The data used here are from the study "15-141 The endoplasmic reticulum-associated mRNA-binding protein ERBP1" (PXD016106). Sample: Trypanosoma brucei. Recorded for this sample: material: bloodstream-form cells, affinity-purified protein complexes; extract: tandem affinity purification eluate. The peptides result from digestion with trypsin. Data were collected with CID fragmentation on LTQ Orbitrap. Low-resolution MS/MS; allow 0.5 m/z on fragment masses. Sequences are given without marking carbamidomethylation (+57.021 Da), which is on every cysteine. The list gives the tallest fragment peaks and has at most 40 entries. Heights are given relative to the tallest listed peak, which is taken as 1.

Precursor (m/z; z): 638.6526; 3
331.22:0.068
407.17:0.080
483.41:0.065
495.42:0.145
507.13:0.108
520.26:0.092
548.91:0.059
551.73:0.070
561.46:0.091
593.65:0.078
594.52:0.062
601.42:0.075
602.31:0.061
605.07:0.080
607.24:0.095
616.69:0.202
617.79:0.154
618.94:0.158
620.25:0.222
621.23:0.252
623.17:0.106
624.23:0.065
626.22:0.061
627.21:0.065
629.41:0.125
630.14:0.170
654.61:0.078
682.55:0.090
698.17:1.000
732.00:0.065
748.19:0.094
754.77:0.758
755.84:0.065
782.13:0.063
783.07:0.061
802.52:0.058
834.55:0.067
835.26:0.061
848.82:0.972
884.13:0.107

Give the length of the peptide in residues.
Residue count: 17.

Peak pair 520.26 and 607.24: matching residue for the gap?
The observed gap, 86.98, agrees with the residue mass of serine (S), 87.03.

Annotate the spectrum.
407.17 is b4, 483.41 is y8++, 520.26 is b5, 548.91 is b10++, 561.46 is y9++, 607.24 is b6, 618.94 is y10++, 654.61 is y11++, 682.55 is b13++, 698.17 is y12++, 754.77 is y13++, 848.82 is y15++, 884.13 is y16++

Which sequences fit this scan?
1) FAGMISADRM[+15.9949]PGLQFTR | 0.98

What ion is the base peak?
The identity of the m/z 698.17 peak is y12++: the last 12 residues (SADRMPGLQFTR), charge 2+.